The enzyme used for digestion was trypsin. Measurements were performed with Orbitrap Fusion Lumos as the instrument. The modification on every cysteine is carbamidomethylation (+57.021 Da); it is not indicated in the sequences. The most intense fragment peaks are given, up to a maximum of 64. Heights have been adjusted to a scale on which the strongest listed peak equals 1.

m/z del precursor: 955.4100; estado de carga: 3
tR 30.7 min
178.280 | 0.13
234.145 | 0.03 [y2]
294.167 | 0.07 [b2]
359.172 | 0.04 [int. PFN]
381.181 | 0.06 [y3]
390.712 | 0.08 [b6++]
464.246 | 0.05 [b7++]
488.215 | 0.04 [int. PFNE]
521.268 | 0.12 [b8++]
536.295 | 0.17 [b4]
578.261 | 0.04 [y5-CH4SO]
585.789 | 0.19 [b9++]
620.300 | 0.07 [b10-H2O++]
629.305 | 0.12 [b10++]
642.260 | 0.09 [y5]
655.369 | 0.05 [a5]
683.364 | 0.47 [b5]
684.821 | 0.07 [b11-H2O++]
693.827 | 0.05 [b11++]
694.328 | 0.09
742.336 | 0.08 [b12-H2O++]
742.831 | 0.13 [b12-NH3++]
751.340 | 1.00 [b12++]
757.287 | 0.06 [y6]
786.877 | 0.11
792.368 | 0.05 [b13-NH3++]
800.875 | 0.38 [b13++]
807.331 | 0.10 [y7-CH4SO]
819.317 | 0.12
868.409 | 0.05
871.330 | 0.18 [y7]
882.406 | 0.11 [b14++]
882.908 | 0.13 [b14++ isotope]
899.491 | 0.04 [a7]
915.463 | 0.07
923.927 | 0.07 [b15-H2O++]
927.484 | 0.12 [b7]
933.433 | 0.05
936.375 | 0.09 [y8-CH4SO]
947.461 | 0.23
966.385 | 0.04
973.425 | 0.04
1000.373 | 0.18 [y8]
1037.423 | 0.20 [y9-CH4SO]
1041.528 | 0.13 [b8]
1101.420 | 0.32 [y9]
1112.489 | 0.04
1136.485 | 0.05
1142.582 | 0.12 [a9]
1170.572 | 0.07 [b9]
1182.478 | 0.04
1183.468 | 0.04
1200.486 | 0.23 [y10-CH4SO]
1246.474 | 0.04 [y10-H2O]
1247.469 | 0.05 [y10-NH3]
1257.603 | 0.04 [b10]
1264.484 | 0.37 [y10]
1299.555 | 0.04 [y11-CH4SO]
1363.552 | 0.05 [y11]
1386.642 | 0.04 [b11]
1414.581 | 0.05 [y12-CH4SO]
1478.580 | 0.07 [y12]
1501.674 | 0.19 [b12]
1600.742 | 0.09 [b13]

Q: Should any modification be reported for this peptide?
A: Yes, report oxidation on M20 and oxidation on M21.

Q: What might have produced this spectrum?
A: HRLEFPFNESEDVYTENDNM[Oxidation]M[Oxidation]SK
Confidence in the match: 99%
Competing matches: none

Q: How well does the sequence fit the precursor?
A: Since the calculated m/z is 955.4095, the error works out to +0.6 ppm.

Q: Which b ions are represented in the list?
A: b2, b4, b5, b6, b7, b8, b9, b10, b11, b12, b13 and b14.